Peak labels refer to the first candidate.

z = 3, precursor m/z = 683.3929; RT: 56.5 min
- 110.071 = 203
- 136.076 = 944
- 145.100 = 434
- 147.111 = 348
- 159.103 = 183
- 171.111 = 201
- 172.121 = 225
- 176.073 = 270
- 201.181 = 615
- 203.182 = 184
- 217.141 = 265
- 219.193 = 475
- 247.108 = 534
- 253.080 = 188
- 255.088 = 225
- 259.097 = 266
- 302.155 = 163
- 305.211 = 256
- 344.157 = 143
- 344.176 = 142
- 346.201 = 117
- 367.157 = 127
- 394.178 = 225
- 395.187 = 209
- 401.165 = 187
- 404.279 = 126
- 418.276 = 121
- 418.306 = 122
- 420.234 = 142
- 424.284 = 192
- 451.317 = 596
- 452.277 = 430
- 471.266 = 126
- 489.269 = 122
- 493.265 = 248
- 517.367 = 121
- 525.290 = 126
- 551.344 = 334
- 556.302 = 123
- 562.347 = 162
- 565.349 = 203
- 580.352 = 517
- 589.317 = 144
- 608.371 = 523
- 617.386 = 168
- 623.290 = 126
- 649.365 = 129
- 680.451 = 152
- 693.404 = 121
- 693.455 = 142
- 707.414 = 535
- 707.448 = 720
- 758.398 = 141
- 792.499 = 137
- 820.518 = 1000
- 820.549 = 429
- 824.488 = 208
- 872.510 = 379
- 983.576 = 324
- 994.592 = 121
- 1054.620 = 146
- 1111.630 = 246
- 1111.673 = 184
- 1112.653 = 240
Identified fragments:
mz,ion
136.076,immonium Y
305.211,intact tag
424.284,a1
451.317,y1
452.277,b1
551.344,b2
562.347,y2-H2O
580.352,y2
608.371,b3
693.455,y3
707.448,b4
820.518,b5
824.488,y4
983.576,b6
994.592,y6
1054.620,b7
1111.630,b8
Rank 1: [iTRAQ8plex]-FVGVLYAGLMIEK[iTRAQ8plex] (99%)
Share of listed intensity explained: 40% | Precursor neutral mass: 2047.157 Da | Residues the ladder does not order: none

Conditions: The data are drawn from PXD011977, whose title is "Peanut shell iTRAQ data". The sample analysed here came from Arachis hypogaea. Sample conditions: run type: fraction series; material: shell; extract: high-pH reversed-phase peptide fraction; itraq channels: mixed treatment conditions. Proteolysis was carried out with trypsin. Data were collected on TripleTOF 5600.